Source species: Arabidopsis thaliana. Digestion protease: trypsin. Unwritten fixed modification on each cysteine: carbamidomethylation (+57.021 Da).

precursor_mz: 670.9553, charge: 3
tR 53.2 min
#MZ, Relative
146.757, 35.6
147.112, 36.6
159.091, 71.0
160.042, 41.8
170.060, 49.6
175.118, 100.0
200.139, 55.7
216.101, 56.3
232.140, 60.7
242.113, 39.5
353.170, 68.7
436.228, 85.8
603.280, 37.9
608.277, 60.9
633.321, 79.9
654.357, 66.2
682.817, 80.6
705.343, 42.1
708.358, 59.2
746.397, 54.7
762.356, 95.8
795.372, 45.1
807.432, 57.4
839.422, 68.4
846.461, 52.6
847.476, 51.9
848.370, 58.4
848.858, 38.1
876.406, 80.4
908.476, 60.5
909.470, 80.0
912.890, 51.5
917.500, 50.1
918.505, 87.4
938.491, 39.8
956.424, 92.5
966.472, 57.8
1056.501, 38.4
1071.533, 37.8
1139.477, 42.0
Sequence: WEDDTPKDFDGPGDGGFR [high]
Modified residues: none | Elemental formula: C88H119N23O32 | Calculated monoisotopic mass: 2009.8391 Da | Mass error: +2.4 ppm | Explained intensity: 32% | Bond coverage: 9 of 17 | Residues whose order the peaks leave open: D3-T5, P6-K7, D8-D10, G13-D14, G15-F17
Annotation: 159.091 [W immonium] | 175.118 [y1] | 353.170 [y7(2+)] | 436.228 [y4] | 603.280 [int(PKDFD)] | 608.277 [y6] | 682.817 [y13(2+)] | 762.356 [y8] | 848.370 [y16(2+)] | 912.890 [y17(2+)] | 1139.477 [y11]